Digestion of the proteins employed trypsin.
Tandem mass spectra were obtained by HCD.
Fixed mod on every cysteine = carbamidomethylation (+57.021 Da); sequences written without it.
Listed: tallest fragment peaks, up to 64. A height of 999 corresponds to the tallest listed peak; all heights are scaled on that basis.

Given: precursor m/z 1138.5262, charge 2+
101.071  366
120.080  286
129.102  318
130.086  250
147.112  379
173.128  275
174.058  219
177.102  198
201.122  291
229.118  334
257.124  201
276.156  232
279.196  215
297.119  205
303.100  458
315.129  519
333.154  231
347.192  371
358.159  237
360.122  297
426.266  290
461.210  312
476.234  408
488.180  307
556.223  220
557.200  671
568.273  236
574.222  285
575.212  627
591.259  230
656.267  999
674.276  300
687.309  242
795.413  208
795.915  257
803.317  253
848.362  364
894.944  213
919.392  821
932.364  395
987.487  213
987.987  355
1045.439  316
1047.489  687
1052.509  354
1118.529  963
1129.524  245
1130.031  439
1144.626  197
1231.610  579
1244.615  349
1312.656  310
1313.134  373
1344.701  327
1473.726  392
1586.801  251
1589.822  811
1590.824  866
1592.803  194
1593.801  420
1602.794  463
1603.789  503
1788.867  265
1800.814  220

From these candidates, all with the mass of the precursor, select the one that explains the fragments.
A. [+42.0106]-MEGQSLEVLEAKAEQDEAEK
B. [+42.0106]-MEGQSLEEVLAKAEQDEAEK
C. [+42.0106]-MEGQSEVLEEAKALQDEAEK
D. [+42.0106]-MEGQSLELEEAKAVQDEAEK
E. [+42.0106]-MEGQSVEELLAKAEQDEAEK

(E)
Totals of matched b and y ions: 18 for A, 20 for B, 19 for C, 14 for D and 26 for E.

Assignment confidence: confident
Ions assigned: 101.071 -> imm Q | 129.102 -> y1-H2O+ | 130.086 -> y1-NH3+ | 147.112 -> y1+ | 174.058 -> b1+ | 201.122 -> internal VE-CO | 229.118 -> internal VE | 276.156 -> y2+ | 297.119 -> internal EGQ-H2O | 303.100 -> b2+ | 315.129 -> internal EGQ | 347.192 -> y3+ | 358.159 -> internal VEE | 360.122 -> b3+ | 476.234 -> y4+ | 488.180 -> b4+ | 557.200 -> b5-H2O+ | 575.212 -> b5+ | 591.259 -> y5+ | 656.267 -> b6-H2O+ | 674.276 -> b6+ | 803.317 -> b7+ | 848.362 -> y7+ | 894.944 -> y16++ | 919.392 -> y8+ | 932.364 -> b8+ | 987.487 -> y18++ | 987.987 -> y18++ isotope | 1045.439 -> b9+ | 1047.489 -> y9+ | 1118.529 -> y10+ | 1129.524 -> prec-H2O++ | 1130.031 -> prec-NH3++ | 1231.610 -> y11+ | 1344.701 -> y12+ | 1473.726 -> y13+ | 1602.794 -> y14+ | 1603.789 -> y14+ isotope | 1788.867 -> y16+ | 1800.814 -> b16+